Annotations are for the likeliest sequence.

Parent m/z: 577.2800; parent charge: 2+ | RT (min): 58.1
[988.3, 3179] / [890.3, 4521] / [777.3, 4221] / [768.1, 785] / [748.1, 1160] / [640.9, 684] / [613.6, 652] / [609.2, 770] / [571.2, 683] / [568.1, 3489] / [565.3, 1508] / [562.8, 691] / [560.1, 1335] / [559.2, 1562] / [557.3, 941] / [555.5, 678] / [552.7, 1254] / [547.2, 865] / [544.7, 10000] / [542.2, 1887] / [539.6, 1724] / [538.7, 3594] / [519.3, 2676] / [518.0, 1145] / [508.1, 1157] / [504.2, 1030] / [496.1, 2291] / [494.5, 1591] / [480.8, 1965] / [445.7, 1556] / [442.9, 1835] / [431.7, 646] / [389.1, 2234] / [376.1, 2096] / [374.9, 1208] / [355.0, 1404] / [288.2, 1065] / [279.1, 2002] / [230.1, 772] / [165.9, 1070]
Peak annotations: 165.9 y1 +M[+15.9949] | 279.1 y2 +I | 544.7 y4 +S[+79.9663]V | 496.1 b2 +[+229.1629]-HE | 609.2 b3 +L | 988.3 b6 +S[+79.9663]VI | 777.3 b5-H3PO4 | 890.3 b6-H3PO4 | 445.7 b6-H3PO4^2+ | 389.1 b5-H3PO4^2+ or b4^2+ | 568.1 p-H2O^2+
Call: [+229.1629]-HELS[+79.9663]VIM[+15.9949] - 0.45; or [+229.1629]-HELS[+79.9663]VLM[+15.9949] - 0.45
Mass alone cannot separate the I and L versions.
Measured neutral mass: 1152.545 Da

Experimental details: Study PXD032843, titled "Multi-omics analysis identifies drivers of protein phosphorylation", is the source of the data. Taxon: Mus musculus. The sample: strain: Collaborative Cross strains (mixed in multiplex); material: liver; treatment: fasted 6 hours; extract: Fe-NTA phosphopeptide enrichment; multiplexed samples: male and female mice of 58 Collaborative Cross strains plus pooled reference. Peptides were produced with trypsin as the protease. The peptide ions were fragmented by CID. MS2 resolution: low (0.5 m/z tolerance).